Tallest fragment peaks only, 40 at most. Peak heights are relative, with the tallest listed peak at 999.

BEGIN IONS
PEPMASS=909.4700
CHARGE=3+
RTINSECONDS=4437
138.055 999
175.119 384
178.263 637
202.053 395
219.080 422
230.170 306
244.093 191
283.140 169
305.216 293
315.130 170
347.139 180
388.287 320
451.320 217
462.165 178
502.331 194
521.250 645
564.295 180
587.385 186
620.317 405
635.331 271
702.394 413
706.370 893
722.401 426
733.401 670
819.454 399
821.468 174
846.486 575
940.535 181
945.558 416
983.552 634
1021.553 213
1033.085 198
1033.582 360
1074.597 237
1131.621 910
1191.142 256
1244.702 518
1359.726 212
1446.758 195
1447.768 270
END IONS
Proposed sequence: AM(+15.99)QDAEVSK(+304.21)SDIGEVILVGGMTR
Confidence: very strong
Modified residues: oxidation on M2 and a TMTpro tag on K9; Elemental formula: C108[13C]7H197N29[15N]2O40S2; Calculated mass: 2725.3951 Da; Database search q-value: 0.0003; Species: Mus musculus; Neutral mass: 2725.388 Da; Order taken from the database: A1-M2, A5-E6, S8-K9, G19-T22
Peak identities: 1131.621 = y11 | 733.401 = y7 | 521.250 = y5 | 983.552 = y16++ | 846.486 = y8 | 1244.702 = y12 | 722.401 = int. SK(+304.21)SD | 219.080 = b2 | 945.558 = y9 | 620.317 = y6 | 175.119 = y1 | 1033.582 = y17++ 13C | 305.216 = tag ion | 1447.768 = y14 13C | 1074.597 = y10 | 1359.726 = y13 | 1033.085 = y17++ | 1446.758 = y14 | 244.093 = int. QD | 347.139 = b3 | 462.165 = b4 | 315.130 = int. QDA | 283.140 = b3-CH4SO

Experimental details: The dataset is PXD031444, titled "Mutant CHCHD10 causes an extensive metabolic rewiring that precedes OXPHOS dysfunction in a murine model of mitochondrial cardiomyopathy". Species sampled: Mus musculus. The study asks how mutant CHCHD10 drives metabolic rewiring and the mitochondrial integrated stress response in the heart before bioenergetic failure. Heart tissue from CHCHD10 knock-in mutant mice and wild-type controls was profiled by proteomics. Sample details: material: heart. The digest was prepared with trypsin. Mass spectrometer: Orbitrap Fusion Lumos. Fragmentation method: HCD.